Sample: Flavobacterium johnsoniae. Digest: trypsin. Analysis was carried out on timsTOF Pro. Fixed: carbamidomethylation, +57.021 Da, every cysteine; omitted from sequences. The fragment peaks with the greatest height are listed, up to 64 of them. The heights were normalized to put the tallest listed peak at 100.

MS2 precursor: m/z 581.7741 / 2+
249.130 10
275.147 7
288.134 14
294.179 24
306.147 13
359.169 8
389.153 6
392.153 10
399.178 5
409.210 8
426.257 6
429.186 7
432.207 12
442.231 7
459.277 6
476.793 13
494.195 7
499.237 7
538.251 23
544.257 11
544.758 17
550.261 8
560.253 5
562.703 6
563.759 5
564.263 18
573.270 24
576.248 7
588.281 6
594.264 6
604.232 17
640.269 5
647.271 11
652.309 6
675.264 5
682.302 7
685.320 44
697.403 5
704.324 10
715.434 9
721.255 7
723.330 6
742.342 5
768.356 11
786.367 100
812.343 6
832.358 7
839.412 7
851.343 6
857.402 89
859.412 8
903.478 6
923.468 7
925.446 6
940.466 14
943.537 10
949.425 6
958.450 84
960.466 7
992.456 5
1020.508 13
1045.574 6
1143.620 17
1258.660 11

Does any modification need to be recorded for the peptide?
Nope.

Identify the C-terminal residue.
Lysine (K).

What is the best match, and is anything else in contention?
GFTATFEDFK 99%

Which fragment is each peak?
ion	m/z
b3-H2O	288.134
y2	294.179
b3	306.147
b4-H2O	359.169
y3	409.210
y4	538.251
y9-H2O(2+)	544.257
y9-NH3(2+)	544.758
precursor-NH3(2+)	573.270
y5	685.320
y6-H2O	768.356
y6	786.367
y7	857.402
y8	958.450

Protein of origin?
DUF1349 domain-containing protein (Fjoh_4481, A5FBD2), residues 190 to 199.